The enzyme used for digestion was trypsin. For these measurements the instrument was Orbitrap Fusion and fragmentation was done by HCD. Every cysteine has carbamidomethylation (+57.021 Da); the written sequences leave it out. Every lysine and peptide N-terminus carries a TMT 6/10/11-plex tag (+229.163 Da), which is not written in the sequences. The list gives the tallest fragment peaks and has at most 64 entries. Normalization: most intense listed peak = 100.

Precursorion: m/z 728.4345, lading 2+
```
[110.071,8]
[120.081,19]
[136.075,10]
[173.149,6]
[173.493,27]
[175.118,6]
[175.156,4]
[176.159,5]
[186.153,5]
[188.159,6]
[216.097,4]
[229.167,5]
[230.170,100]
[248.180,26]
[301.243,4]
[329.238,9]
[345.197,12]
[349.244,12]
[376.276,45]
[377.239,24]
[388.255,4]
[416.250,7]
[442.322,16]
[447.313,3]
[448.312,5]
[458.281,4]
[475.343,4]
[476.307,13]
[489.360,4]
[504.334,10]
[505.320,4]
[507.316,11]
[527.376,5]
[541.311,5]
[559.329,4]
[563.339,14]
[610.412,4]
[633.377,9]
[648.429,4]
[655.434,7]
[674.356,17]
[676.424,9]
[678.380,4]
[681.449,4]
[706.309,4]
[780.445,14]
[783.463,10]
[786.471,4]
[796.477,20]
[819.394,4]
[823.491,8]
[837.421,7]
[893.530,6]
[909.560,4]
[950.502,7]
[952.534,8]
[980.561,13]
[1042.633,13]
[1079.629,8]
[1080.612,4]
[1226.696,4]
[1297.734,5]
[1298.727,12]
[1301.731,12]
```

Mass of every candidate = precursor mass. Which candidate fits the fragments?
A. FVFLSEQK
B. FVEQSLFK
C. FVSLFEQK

Result: C, FVSLFEQK.

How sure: confident, 99%
Peak identities: 230.170 -> intact tag | 376.276 -> y1 | 377.239 -> b1 | 120.081 -> F immonium | 563.339 -> b3 | 780.445 -> y4 | 980.561 -> y6 | 476.307 -> b2 | 349.244 -> a1 | 504.334 -> y2 | 676.424 -> b4 | 633.377 -> y3 | 1079.629 -> y7 | 823.491 -> b5 | 952.534 -> b6 | 893.530 -> y5 | 448.312 -> a2 | 648.429 -> a4